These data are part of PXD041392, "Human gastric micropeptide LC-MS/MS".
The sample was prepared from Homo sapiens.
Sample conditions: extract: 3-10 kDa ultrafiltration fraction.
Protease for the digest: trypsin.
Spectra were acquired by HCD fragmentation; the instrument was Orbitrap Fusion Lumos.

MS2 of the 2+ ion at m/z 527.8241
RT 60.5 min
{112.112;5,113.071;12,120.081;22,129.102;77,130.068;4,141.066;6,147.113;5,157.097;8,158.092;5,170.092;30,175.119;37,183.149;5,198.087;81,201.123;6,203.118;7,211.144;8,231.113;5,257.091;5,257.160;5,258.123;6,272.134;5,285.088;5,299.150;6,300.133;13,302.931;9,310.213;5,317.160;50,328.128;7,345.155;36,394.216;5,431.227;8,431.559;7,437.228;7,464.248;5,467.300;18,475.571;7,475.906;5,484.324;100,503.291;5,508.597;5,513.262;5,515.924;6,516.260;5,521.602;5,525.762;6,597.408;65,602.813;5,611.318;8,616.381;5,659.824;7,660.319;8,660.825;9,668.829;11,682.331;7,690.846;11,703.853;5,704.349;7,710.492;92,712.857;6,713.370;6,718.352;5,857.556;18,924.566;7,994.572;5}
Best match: (+26)-NGFLLPLVR
Confidence in the match: strong
Share of listed intensity explained: 63%
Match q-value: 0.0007
Neutral mass: 1053.634 Da
Order not fixed by the main ion series: P6-V8
Interpreted peaks: 484.324 = y4 | 710.492 = y6 | 198.087 = b2 | 597.408 = y5 | 317.160 = a3 | 175.119 = y1 | 345.155 = b3 | 170.092 = a2 | 120.081 = F immonium | 857.556 = y7 | 467.300 = y4-NH3 | 113.071 = a1 | 211.144 = internal-LP | 328.128 = b3-NH3 | 141.066 = b1 | 310.213 = internal-PLV | 183.149 = internal-LP-CO | 257.160 = y2-NH3 | 158.092 = y1-NH3